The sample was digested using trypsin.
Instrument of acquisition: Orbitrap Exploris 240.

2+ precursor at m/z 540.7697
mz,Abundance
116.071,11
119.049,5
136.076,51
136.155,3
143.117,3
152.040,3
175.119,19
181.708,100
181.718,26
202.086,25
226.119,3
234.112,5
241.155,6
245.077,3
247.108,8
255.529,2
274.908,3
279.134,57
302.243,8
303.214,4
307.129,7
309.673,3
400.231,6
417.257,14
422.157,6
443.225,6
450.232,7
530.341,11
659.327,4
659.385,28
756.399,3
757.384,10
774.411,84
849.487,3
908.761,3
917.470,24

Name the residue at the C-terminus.
Arginine, written R.

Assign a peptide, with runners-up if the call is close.
YE(me)DEINKR (high)

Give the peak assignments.
136.076 = imm. Y, 175.119 = y_1, 245.077 = DE internal, 279.134 = a_2, 303.214 = y_2, 307.129 = b_2, 400.231 = y_3-NH3, 417.257 = y_3, 422.157 = b_3, 450.232 = y_7-H2O^2, 530.341 = y_4, 659.385 = y_5, 756.399 = y_6-H2O, 757.384 = y_6-NH3, 774.411 = y_6, 917.470 = y_7

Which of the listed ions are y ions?
y1, y2, y3, y4, y5, y6 and y7.

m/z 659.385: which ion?
The ion y_5 accounts for m/z 659.385: the last 5 residues (EINKR), charge 1+.

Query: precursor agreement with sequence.
The error is +0.1 ppm relative to the theoretical m/z of 540.7696.

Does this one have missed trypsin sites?
The chain stayed uncut after K7, which makes 1.